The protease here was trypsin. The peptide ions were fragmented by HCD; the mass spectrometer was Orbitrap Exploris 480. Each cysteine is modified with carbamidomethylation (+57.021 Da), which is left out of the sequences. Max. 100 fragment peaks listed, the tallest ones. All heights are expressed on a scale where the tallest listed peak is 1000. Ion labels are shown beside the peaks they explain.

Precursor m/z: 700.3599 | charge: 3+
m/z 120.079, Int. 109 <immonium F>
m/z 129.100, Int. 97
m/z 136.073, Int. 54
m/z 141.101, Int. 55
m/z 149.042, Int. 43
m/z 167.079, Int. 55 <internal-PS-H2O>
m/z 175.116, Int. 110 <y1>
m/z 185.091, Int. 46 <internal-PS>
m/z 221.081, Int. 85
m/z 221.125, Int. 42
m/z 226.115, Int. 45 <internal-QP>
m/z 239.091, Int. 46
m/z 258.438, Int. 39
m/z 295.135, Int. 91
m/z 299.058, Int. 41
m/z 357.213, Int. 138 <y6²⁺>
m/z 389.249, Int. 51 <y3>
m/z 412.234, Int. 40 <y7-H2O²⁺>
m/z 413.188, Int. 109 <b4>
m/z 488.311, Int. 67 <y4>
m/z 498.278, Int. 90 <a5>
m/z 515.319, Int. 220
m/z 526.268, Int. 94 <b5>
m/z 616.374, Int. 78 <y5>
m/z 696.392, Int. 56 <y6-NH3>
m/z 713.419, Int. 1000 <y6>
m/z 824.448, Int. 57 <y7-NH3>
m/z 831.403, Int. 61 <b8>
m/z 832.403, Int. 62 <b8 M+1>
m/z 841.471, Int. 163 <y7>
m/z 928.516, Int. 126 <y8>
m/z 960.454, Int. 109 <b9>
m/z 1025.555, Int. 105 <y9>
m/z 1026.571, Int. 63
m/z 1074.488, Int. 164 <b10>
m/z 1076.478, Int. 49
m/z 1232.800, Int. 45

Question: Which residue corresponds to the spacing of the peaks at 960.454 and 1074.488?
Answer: A residue mass of 114.043, that of asparagine (N), matches the observed gap of 114.034.

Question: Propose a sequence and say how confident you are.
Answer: {"AGFHLTFGENPSQPQVTLR": "confident, 99%"}

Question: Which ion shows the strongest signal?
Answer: m/z 713.419 corresponds to y6, i.e. the last 6 residues (PQVTLR), charge 1+.

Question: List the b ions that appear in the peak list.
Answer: b4, b5, b8, b9 and b10.